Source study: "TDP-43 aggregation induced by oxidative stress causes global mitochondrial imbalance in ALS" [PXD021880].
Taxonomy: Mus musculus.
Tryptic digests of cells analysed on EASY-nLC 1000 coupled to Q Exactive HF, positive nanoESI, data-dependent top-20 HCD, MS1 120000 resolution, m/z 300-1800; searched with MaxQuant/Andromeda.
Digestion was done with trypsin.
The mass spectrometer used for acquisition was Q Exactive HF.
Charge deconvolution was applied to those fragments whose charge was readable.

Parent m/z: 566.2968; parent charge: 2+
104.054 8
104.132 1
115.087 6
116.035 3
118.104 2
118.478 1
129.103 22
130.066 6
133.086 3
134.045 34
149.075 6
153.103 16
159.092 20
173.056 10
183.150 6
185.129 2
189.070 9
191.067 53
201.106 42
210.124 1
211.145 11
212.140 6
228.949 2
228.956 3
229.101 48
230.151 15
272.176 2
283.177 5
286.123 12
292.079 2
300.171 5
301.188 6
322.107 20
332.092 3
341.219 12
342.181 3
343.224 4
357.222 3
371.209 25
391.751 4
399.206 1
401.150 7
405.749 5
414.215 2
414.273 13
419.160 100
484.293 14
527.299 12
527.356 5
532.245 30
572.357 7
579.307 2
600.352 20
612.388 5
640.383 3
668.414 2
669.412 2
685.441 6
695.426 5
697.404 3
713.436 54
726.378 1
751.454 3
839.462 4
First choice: TKALWLPMGD
How sure: near certain, 99%
Competing matches: nothing close
PTMs: none
Formula: C52H82N12O14S
Monoisotopic mass: 1130.5794 Da
Error: -0.3 ppm
Share of listed intensity explained: 81%
Bonds covered: 8 of 9
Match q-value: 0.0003
Fragment ions: 104.054 [Imm-M], 116.035 [y1-H2O], 134.045 [y1], 159.092 [Imm-W], 173.056 [y2-H2O], 183.150 [int(LP-CO)], 185.129 [int(AL)], 189.070 [int(MG)], 191.067 [y2], 201.106 [int(PM-CO)], 211.145 [int(LP)], 212.140 [b2-H2O], 229.101 [int(PM)], 230.151 [b2], 272.176 [int(LW-CO)], 283.177 [b3-H2O], 286.123 [int(PMG)], 300.171 [int(LW)], 301.188 [b3], 322.107 [y3], 357.222 [b6^2], 371.209 [int(ALW)], 399.206 [int(LPMG)], 401.150 [y4-H2O], 405.749 [b7^2], 414.273 [b4], 419.160 [y4], 484.293 [int(ALWL)], 532.245 [y5], 572.357 [a5], 600.352 [b5], 685.441 [a6], 695.426 [b6-H2O], 713.436 [b6]